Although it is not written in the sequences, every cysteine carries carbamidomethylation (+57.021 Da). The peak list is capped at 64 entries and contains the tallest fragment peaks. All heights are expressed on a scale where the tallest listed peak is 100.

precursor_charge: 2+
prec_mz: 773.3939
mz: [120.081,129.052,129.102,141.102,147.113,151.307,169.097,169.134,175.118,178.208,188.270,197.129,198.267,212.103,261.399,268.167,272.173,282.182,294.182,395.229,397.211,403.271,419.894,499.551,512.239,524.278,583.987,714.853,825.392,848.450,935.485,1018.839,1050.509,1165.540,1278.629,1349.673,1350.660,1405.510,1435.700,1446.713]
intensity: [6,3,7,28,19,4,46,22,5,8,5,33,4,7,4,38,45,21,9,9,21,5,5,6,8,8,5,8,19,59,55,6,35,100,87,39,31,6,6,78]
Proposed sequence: VPALDDSPNLETFK
Estimated confidence: very high, 99%
Mods: none
Molecular formula: C69H108N16O24
Monoisotopic mass: 1544.7722 Da
Mass error: +0.7 ppm
Intensity explained: 81%
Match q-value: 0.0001
Species: Trichoplusia ni
Precursor neutral mass: 1544.773 Da
Order not fixed by the main ion series: P8-L10
Peak labels: y1+ +K = 147.113, y2+ +F = 294.182, y3+ +T = 395.229, y4+ +E = 524.278, y7+ +PNL = 848.450, y8+ +S = 935.485, y9+ +D = 1050.509, y10+ +D = 1165.540, y11+ +L = 1278.629, y12+ +A = 1349.673, y13+ +P = 1446.713, b2+ +VP = 197.129, b3+ +A = 268.167, y1-H2O+ = 129.102, y13-H2O++ = 714.853, a2+ = 169.134, internal PA-CO = 141.102, internal PA = 169.097, internal PN = 212.103, internal PAL = 282.182, internal PALD = 397.211, internal PALDD = 512.239, immonium F = 120.081

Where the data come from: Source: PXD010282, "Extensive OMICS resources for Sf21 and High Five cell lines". Organisms in this study: Spodoptera frugiperda and Trichoplusia ni. The sample: strain: High Five; material: cells; extract: tryptic peptides, high pH reversed-phase prefractionated; method: MaxQuant Andromeda peak list, HCD FTMS. Protease used: trypsin. Peaks come from MaxQuant's processed lists, in which most multiply charged fragments are given as 1+.